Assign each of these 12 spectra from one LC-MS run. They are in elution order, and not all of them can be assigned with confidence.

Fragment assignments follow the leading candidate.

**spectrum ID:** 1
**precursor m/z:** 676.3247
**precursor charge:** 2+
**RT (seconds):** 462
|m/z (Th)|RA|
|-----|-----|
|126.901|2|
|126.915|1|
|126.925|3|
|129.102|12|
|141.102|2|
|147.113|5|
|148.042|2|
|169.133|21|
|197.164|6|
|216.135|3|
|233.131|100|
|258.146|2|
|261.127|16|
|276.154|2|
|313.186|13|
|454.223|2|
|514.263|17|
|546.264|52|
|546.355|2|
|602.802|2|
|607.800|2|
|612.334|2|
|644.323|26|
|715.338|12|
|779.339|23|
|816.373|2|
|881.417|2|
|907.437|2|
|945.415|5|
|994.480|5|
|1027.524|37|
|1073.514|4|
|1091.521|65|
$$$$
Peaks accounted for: 129.102 is y1-H2O, 147.113 is y1, 216.135 is int SK, 233.131 is a2, 258.146 is y2-H2O, 261.127 is b2, 276.154 is y2, 313.186 is int PSK, 454.223 is y7(2+), 514.263 is y9-CH4SO(2+), 546.264 is y9(2+), 602.802 is y10(2+), 644.323 is precursor-CH4SO(2+), 779.339 is y6, 907.437 is y7, 994.480 is y8, 1027.524 is y9-CH4SO, 1073.514 is y9-H2O, 1091.521 is y9
Call: M(ox)IPSKPM(ox)C(cam)VEK (prob. 99%)

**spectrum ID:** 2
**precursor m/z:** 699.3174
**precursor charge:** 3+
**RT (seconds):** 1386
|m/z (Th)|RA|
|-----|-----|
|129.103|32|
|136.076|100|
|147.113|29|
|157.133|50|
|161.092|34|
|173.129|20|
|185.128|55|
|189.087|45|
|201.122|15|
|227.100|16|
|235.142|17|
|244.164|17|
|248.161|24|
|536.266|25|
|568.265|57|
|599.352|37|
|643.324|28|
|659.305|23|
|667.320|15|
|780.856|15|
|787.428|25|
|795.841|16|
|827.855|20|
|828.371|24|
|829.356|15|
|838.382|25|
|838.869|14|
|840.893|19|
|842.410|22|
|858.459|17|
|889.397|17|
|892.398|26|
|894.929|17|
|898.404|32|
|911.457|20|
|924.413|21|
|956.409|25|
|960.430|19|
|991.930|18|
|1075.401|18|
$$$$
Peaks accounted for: 129.103 is y1-H2O, 136.076 is imm. Y, 147.113 is y1, 157.133 is a2, 185.128 is b2, 248.161 is y2, 659.305 is y5, 827.855 is y13(2+), 924.413 is y15-CH4SO(2+), 956.409 is y15(2+), 991.930 is y16(2+)
Call: LAEQAERYDDM(ox)VTYM(ox)TK (prob. 90%)

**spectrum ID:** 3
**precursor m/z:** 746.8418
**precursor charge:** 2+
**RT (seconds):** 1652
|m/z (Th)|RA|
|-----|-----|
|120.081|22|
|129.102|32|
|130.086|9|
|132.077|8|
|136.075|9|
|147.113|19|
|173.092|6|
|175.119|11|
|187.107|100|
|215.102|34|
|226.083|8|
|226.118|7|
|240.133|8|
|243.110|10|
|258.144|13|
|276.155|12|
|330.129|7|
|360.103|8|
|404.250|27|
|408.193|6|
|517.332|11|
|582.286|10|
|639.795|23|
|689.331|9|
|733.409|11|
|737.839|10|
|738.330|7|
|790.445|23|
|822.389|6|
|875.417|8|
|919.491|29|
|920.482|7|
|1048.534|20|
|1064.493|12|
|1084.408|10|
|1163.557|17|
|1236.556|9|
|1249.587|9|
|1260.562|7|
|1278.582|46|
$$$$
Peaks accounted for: 129.102 is y1-H2O, 130.086 is y1-NH3, 147.113 is y1, 187.107 is a2, 215.102 is b2, 258.144 is y2-H2O, 276.155 is y2, 330.129 is b3, 360.103 is int DDE, 404.250 is y3, 517.332 is y4, 582.286 is y9(2+), 639.795 is y10(2+), 689.331 is y11(2+), 737.839 is precursor-H2O(2+), 738.330 is precursor-NH3(2+), 790.445 is y6, 919.491 is y7, 1048.534 is y8, 1163.557 is y9, 1260.562 is y10-H2O, 1278.582 is y10
Call: DVDDEESWIKEK (prob. 99%)

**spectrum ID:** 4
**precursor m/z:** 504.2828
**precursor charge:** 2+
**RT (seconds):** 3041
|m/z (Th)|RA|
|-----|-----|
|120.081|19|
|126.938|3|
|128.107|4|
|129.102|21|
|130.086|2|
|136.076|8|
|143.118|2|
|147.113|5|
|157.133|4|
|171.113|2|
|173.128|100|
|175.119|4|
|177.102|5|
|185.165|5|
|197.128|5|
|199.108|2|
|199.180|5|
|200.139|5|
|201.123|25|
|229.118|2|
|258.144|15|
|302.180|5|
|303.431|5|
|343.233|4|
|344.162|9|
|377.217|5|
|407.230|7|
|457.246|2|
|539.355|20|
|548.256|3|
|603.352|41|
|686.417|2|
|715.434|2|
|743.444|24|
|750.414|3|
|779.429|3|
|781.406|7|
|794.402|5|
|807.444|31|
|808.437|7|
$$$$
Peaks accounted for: 120.081 is imm. F, 129.102 is y1-H2O, 130.086 is y1-NH3, 143.118 is int IG-CO, 147.113 is y1, 171.113 is int IG, 173.128 is a2, 197.128 is int PV, 201.123 is b2, 258.144 is b3, 302.180 is y5(2+), 343.233 is y3-CH4SO, 344.162 is int PVM(ox), 407.230 is y3, 457.246 is int PVM(ox)I, 539.355 is y5-CH4SO, 603.352 is y5, 686.417 is y6-CH4SO, 743.444 is y7-CH4SO, 750.414 is y6, 807.444 is y7
Call: SIGFPVM(ox)IK (prob. 99%)

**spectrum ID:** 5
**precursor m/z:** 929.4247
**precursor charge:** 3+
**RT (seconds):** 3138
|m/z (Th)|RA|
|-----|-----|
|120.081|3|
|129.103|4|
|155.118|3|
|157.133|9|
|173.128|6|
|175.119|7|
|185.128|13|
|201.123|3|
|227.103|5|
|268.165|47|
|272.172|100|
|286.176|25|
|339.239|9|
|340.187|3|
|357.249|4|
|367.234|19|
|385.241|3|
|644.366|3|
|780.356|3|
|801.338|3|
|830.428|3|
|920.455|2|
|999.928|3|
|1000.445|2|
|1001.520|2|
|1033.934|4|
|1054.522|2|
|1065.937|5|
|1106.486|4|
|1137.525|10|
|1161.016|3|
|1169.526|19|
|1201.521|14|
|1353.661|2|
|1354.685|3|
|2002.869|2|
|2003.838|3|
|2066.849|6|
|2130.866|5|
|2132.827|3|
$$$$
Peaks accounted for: 120.081 is imm. F, 157.133 is a2, 173.128 is int TV-CO, 175.119 is y1, 185.128 is b2, 201.123 is int TV, 227.103 is int PE, 268.165 is b3-H2O, 272.172 is y2, 286.176 is b3, 340.187 is int PEL, 357.249 is a4, 367.234 is b4-H2O, 385.241 is b4, 1201.521 is y20(2+)
Call: ALTVPELTQQMFDSKNM(ox)M(ox)AAC(cam)DPR (prob. 25%); else ALTVPELTQQM(ox)FDSKNM(ox)MAAC(cam)DPR (prob. 20%); else ALTVPELTQQM(ox)FDSKNMM(ox)AAC(cam)DPR (prob. 15%)
The site of the modification is ambiguous.

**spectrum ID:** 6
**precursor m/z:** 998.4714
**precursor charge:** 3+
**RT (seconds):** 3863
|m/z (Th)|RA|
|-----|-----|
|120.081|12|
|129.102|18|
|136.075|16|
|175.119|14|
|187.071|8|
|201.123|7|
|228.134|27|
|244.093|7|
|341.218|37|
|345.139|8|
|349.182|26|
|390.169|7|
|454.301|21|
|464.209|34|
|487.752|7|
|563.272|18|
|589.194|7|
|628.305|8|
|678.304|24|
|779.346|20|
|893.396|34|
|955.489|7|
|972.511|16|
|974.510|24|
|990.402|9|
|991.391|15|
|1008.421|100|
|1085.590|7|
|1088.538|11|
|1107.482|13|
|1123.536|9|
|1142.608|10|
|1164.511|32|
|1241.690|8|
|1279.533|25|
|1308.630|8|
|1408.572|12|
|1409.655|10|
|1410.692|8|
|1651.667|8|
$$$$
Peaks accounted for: 175.119 is y1, 187.071 is int GE, 201.123 is int VT, 228.134 is b2, 244.093 is int GGE, 341.218 is b3, 345.139 is int TGGE, 349.182 is y3, 390.169 is int LEM(ox), 454.301 is b4, 464.209 is y4, 563.272 is y5, 678.304 is y6, 779.346 is y7, 893.396 is y8, 972.511 is b8, 990.402 is y9-H2O, 991.391 is y9-NH3, 1008.421 is y9, 1085.590 is b9, 1107.482 is y10, 1142.608 is b10, 1164.511 is y11, 1241.690 is b11, 1279.533 is y12, 1408.572 is y13, 1651.667 is y16
Call: INLLLEM(ox)ELGVTGGEEDGVDNTDVDSSR (prob. 99%)

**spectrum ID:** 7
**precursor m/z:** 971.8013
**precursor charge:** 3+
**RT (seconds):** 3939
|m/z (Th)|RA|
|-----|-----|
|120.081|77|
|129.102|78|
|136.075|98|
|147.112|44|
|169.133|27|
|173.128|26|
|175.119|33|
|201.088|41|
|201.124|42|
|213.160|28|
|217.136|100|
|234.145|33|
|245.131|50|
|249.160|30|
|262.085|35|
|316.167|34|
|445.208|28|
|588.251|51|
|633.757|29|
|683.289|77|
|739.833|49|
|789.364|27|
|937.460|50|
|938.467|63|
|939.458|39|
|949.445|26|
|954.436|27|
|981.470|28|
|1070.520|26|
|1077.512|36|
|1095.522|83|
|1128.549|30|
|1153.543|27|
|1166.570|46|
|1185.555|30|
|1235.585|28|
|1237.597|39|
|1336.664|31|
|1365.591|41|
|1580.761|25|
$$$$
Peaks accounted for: 120.081 is imm. F, 129.102 is y1-H2O, 147.112 is y1, 234.145 is y2, 262.085 is b2, 937.460 is y9, 1077.512 is y11-H2O, 1095.522 is y11, 1166.570 is y12, 1237.597 is y13, 1336.664 is y14, 1365.591 is b13
Call: NM(ox)ITGTSQADC(cam)AVLVVAAGTGEFEAGISK (prob. 90%)

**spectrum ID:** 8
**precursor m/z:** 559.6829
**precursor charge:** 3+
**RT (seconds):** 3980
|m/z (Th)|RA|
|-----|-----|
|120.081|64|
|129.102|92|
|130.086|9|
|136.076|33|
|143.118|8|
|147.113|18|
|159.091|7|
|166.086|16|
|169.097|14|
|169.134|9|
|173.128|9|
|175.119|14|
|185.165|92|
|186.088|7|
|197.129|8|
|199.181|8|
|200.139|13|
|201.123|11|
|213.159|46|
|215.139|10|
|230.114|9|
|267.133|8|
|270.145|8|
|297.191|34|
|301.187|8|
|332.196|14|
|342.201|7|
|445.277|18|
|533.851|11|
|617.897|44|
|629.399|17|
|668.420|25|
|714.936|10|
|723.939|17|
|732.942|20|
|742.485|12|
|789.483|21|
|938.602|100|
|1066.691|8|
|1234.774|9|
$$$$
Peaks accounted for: 129.102 is y1-H2O, 130.086 is y1-NH3, 147.113 is y1, 169.097 is int PA, 169.134 is int PV-CO, 185.165 is a2, 186.088 is int GGA, 197.129 is int PV, 200.139 is y2-H2O, 201.123 is y2-NH3, 213.159 is b2, 270.145 is int TPA, 297.191 is int PAK, 332.196 is y4, 342.201 is b3, 445.277 is y5, 533.851 is y11(2+), 617.897 is y13(2+), 629.399 is y7, 668.420 is y14(2+), 723.939 is y15-H2O(2+), 732.942 is y15(2+), 742.485 is y8, 789.483 is y16(2+), 938.602 is y10, 1066.691 is y11, 1234.774 is y13
Call: VLETPAKPVLAILGGAK (prob. 99%)

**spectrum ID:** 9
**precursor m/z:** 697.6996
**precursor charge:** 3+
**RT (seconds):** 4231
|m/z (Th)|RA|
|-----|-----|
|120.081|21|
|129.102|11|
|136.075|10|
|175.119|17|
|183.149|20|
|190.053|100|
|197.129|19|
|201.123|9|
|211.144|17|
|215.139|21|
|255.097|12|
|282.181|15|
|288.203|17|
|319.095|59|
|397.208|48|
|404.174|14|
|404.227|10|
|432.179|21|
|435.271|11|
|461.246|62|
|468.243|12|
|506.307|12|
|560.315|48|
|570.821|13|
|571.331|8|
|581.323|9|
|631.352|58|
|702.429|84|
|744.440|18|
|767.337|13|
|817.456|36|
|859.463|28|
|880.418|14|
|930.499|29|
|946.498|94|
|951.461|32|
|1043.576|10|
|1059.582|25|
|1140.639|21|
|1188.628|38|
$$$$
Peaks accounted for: 120.081 is imm. F, 175.119 is y1, 282.181 is int IAP, 397.208 is int PLAD, 404.227 is y4, 461.246 is y5, 560.315 is y6, 570.821 is y12(2+), 631.352 is y7, 744.440 is y8, 767.337 is b7, 859.463 is y9, 880.418 is b8, 930.499 is y10, 951.461 is b9, 1043.576 is y11, 1140.639 is y12
Call: VAQM(ox)SSFIAPLADLAVGAASR (prob. 99%)

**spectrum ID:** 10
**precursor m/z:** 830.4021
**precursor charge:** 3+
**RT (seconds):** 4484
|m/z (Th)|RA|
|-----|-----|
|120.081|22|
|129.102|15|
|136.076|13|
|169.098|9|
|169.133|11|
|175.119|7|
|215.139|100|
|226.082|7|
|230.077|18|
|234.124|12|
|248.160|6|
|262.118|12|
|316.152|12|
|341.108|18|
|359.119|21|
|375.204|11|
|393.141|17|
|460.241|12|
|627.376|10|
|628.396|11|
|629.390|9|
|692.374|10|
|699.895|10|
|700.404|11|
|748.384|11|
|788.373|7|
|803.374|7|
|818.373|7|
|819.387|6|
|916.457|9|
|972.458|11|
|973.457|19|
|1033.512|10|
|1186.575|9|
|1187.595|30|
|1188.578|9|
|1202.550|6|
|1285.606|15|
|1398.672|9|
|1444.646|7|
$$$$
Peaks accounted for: 129.102 is y1-H2O, 136.076 is imm. Y, 230.077 is b2, 248.160 is y2, 316.152 is int EVS, 393.141 is b3, 460.241 is y4, 803.374 is y7, 916.457 is y8, 1187.595 is y21(2+)
Call: DNYVPEVSAIEQDIIEVDPDTK (prob. 90%)

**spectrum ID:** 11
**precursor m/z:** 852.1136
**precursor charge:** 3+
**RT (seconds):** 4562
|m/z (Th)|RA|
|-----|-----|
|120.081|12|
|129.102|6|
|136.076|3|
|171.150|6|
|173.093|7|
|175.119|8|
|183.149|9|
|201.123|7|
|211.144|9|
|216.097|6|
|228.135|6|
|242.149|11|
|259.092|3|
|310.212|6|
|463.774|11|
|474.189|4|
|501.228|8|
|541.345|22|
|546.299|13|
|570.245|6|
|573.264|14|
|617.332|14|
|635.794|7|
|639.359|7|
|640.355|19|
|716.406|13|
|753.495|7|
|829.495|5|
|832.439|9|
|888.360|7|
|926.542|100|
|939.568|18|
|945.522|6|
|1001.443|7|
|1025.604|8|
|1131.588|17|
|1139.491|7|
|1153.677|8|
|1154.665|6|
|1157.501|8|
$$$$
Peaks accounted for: 173.093 is b2, 175.119 is y1, 183.149 is int PL-CO, 201.123 is int LS, 211.144 is int PL, 228.135 is int QV, 242.149 is int LQ, 310.212 is int VPL, 463.774 is y9(2+), 546.299 is y5, 617.332 is y6, 716.406 is y7, 829.495 is y8, 888.360 is b8, 926.542 is y9, 1001.443 is b9, 1025.604 is y10, 1153.677 is y11, 1157.501 is b11-H2O
Call: TAVEDQDELSSLLQVPLVAGTVNR (prob. 90%)

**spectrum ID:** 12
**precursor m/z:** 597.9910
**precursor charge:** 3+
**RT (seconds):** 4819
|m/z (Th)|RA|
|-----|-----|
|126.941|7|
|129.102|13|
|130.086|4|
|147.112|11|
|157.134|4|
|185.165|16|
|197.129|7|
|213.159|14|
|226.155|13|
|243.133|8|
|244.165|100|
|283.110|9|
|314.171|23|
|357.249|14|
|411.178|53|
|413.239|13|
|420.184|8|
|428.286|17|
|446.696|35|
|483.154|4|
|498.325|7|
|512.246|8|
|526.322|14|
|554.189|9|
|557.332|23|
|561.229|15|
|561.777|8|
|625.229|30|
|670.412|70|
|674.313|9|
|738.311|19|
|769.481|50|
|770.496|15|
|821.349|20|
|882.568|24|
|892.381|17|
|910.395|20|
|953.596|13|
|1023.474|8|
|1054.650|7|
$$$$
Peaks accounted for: 129.102 is y1-H2O, 130.086 is y1-NH3, 147.112 is y1, 185.165 is int LV-CO, 213.159 is int LV, 226.155 is y2-H2O, 243.133 is int LE, 244.165 is y2, 283.110 is a2, 314.171 is int LEA, 357.249 is y3, 413.239 is int VLEA, 428.286 is y4, 483.154 is b4, 554.189 is b5, 557.332 is y5, 561.229 is b6-CH4SO, 625.229 is b6, 670.412 is y6, 674.313 is b7-CH4SO, 738.311 is b7, 769.481 is y7, 821.349 is b8-H2O, 882.568 is y8, 892.381 is b9-H2O, 910.395 is b9, 953.596 is y9, 1023.474 is b10, 1054.650 is y10
Call: M(ox)YGDAALTALVLEALPK (prob. 99%)

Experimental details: The digestion used trypsin. Precursor fragmentation: HCD.